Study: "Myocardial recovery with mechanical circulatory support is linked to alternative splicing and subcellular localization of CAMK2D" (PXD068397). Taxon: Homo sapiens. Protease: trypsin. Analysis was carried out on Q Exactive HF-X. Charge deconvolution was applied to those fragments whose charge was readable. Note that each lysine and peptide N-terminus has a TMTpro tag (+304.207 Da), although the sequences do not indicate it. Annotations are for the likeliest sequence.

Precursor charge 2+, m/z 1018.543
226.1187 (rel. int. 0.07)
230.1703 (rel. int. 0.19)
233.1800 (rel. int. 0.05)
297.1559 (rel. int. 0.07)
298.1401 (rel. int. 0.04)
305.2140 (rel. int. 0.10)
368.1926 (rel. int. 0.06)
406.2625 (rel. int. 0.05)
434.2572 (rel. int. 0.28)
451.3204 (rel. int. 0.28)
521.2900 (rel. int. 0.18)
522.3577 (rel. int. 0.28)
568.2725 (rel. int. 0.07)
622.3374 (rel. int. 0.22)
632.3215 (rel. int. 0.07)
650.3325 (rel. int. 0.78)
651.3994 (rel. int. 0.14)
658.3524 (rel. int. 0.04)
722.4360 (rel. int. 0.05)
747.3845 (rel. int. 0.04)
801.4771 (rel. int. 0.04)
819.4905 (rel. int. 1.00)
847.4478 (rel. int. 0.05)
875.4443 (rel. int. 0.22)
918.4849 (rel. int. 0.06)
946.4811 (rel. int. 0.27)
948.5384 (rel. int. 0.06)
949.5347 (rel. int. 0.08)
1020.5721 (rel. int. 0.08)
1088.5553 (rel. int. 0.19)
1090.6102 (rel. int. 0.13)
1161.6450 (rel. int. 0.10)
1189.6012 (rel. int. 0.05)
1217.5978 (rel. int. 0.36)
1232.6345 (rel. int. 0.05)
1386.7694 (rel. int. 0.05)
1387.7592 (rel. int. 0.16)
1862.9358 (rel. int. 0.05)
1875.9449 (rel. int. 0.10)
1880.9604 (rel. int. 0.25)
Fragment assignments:
819.4905,y5
650.3325,b3
1217.5978,b9
451.3204,y1
522.3577,y2
434.2572,b1
946.4811,b6
622.3374,a3
875.4443,b5
1088.5553,b8
521.2900,b2
651.3994,y3
1090.6102,y8
305.2140,tag ion
1161.6450,y9
297.1559,internal PQA
226.1187,internal PQ
632.3215,b3-H2O
568.2725,internal PQAAAE
948.5384,y6
368.1926,internal PQAA
918.4849,a6
847.4478,a5
722.4360,y4
406.2625,a1
1189.6012,a9
298.1401,internal AEP
801.4771,y5-H2O
747.3845,b4
ID: ESEPQAAAEPAEAK (0.99)
Modified residues: only the fixed ones | Formula: C75[13C]14H144N18[15N]4O31 | Matched intensity: 83% | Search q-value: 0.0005 | Protein match: Brain acid soluble protein 1 (BASP1, P80723) | Taxon: Homo sapiens | Stretches of unproven order: none